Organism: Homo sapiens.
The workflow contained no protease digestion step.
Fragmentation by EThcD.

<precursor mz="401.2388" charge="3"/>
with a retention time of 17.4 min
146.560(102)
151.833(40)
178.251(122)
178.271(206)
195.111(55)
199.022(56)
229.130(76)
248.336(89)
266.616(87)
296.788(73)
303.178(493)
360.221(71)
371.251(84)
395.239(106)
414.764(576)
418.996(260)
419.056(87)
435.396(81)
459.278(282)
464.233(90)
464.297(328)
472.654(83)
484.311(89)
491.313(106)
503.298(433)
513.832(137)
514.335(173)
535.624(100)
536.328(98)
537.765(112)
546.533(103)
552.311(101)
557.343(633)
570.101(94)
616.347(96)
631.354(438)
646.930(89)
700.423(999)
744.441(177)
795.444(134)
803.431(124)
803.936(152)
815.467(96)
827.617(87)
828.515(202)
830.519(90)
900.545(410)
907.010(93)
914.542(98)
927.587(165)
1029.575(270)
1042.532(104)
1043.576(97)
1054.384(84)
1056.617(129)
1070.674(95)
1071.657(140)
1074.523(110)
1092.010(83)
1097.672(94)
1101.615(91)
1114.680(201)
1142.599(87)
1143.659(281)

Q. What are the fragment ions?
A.
- z5, 503.298
- z6 +Q, 631.354
- z7 +I, 744.441
- z8 +R, 900.545
- z9 +E, 1029.575
- c2 +RE, 303.178
- c3 +R, 459.278
- c5 +IQ, 700.423
- c6 +K, 828.515
- c6^2+, 414.764
- c7 +V, 927.587
- c7^2+, 464.297
- c8^2+ +V, 513.832
- c9^2+ +S, 557.343
- precursor-H2O^3+, 395.239
- c8^2+ isotope, 514.335

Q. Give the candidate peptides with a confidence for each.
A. RERIQKVVSS
ID confidence: 0.99
Close rivals: none in contention

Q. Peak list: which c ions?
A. c2, c3, c5, c6, c7, c8 and c9.

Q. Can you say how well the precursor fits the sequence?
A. Referenced to the computed m/z of 401.2386, the error is +0.6 ppm.